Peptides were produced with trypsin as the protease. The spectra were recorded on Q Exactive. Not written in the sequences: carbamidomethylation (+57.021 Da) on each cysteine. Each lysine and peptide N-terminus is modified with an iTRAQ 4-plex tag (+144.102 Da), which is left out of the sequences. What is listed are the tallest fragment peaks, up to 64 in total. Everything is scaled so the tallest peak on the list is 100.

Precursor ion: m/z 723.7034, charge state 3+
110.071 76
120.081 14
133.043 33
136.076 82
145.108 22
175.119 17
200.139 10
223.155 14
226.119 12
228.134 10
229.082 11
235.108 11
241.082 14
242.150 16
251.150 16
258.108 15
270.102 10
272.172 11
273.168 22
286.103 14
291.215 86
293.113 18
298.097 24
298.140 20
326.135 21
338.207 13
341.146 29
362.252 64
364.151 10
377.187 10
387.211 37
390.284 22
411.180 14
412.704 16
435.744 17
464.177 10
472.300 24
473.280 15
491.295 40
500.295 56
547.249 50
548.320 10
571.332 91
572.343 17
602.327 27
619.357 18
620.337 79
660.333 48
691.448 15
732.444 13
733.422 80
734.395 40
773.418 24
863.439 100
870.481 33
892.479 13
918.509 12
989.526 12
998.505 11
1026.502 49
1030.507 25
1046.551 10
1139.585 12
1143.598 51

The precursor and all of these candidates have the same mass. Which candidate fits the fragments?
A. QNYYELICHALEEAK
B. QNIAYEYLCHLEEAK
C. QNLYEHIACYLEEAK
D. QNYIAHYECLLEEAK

QNIAYEYLCHLEEAK, labeled B. The b and y ion matches total 7 for A, 17 for B, 8 for C and 8 for D.

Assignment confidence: near certain
Fragment matches: y1 291.215; y2 362.252; y3 491.295; y4 620.337; y5 733.422; y6 870.481; y6 2+ 435.744; y7 1030.507; y8 1143.598; b1 273.168; b2 387.211; b3 500.295; b4 571.332; b5 734.395; b6 863.439; b7 1026.502; b8 1139.585; y3-H2O 473.280; y4-H2O 602.327; a3 472.300; a7 998.505; NI-CO internal 200.139; HL-CO internal 223.155; NI internal 228.134; AY internal 235.108; HL internal 251.150; CH-CO internal 270.102; YE internal 293.113; CH internal 298.097; AYE internal 364.151; LCH internal 411.180; Imm-H 110.071; Imm-C(cam) 133.043; Imm-Y 136.076; intact tag 145.108